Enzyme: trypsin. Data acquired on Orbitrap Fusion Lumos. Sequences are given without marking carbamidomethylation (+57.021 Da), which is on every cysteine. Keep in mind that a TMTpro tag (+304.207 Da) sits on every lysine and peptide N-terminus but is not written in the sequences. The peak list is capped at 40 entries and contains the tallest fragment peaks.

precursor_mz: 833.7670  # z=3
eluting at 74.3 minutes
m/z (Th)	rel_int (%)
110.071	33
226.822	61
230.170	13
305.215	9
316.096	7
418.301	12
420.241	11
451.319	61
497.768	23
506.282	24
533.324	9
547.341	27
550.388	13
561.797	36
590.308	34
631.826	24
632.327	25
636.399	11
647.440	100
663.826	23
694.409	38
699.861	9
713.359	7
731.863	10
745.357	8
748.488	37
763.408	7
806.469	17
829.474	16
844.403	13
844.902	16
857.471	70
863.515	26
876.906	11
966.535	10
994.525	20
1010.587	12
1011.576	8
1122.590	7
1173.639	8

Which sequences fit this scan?
- LEFYHQGM(+15.99)YFDTPVK 99%

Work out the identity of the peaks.
immonium H: 110.071
whole tag: 305.215
b1: 418.301
y1: 451.319
b5^2: 497.768
b2: 547.341
y2: 550.388
b6^2: 561.797
b7^2: 590.308
y3: 647.440
b8^2: 663.826
b3: 694.409
b9^2: 745.357
y4: 748.488
a4: 829.474
b4: 857.471
y5: 863.515
a5: 966.535
b5: 994.525
y6: 1010.587
b6: 1122.590
y7: 1173.639

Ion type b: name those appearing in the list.
b1, b2, b3, b4, b5, b6, b7, b8 and b9.